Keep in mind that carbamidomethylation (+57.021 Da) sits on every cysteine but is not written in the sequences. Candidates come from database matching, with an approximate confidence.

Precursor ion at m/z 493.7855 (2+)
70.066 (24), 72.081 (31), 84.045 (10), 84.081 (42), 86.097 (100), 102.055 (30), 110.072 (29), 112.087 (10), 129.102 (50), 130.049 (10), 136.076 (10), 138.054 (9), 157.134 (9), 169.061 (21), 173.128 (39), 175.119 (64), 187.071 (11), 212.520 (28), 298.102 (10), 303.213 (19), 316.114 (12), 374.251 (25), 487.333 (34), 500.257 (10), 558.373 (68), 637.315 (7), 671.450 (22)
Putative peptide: EGEIAIAKR [high]
Modified residues: none
Molecular formula: C42H75N13O14
Theoretical neutral mass: 985.5556 Da
Error: +0.8 ppm
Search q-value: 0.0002
Neutral mass: 985.556 Da
Peak labels:
imm(E-H2O): 84.045
imm(K-NH3): 84.081
imm(L/I): 86.097
a(1): 102.055
imm(R-NH3): 112.087
b(2)-H2O: 169.061
y(1): 175.119
b(2): 187.071
b(3)-H2O: 298.102
y(2): 303.213
b(3): 316.114
y(3): 374.251
y(4): 487.333
y(5): 558.373
y(6): 671.450

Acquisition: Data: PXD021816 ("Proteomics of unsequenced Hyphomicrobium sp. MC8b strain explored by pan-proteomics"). The specimen is from Hyphomicrobium sp. MC8b. The sample: strain: MC8b; material: cells; medium: mineral minimal medium; time: exponential phase; genome: PRJEB40967. Digestion protease: trypsin. Acquired on Q Exactive HF.